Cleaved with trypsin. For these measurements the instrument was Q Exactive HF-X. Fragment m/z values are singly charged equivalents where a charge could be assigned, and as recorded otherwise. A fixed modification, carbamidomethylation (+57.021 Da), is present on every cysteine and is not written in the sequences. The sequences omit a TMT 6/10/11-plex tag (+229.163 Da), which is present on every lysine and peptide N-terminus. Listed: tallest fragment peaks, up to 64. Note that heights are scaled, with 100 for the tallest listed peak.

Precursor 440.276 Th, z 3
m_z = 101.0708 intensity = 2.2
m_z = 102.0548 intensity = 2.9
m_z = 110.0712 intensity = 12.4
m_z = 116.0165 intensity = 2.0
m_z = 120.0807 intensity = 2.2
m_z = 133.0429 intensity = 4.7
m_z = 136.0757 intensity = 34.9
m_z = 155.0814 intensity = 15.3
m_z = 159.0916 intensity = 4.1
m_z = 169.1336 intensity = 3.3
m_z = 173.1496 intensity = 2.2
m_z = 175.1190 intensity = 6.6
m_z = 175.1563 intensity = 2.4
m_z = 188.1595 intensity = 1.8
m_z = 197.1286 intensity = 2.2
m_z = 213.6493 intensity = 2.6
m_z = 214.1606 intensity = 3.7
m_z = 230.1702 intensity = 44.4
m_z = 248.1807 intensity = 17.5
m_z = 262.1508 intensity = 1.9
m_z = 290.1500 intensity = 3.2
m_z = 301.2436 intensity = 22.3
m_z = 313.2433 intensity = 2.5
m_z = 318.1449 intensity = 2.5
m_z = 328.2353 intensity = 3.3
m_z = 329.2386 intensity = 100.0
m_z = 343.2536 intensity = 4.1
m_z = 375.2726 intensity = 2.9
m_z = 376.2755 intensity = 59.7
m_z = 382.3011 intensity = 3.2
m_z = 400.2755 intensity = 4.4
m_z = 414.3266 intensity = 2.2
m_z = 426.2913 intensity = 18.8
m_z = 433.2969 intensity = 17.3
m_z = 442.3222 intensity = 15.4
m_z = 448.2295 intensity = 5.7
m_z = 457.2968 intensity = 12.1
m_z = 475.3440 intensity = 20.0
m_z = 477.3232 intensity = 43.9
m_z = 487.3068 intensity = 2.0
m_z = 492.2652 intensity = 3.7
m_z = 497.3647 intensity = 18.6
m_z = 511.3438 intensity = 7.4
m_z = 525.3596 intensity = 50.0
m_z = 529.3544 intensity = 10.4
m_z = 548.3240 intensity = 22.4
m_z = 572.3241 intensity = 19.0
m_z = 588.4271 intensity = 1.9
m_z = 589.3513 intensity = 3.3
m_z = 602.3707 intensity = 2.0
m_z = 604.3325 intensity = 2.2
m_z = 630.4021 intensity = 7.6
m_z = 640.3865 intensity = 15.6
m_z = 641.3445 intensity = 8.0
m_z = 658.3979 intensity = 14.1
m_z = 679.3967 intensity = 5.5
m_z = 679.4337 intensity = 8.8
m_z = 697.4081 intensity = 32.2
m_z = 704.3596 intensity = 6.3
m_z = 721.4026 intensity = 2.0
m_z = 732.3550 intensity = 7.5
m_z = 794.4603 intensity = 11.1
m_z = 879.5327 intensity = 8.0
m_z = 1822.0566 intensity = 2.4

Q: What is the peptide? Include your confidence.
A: VPVPGYTK 99%

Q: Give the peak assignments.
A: imm(Y) (136.08); PG internal (155.08); PV-CO internal (169.13); PV internal (197.13); tag ion (230.17); a1 (301.24); PGY internal (318.14); b1 (329.24); y1 (376.28); b2 (426.29); y2 (477.32); a3 (497.36); b3 (525.36); y3 (640.39); y4-H2O (679.40); b5 (679.43); y4 (697.41); y5 (794.46)

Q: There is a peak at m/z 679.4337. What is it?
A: m/z: 679.4337 | Ion: b5 | Description: the first 5 residues (VPVPG), charge 1+

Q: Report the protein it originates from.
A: Small proline-rich protein 3 (SPRR3, Q9UBC9), residues 141 to 148.

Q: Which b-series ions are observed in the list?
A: b1, b2, b3 and b5.

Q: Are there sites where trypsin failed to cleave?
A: Count: 0.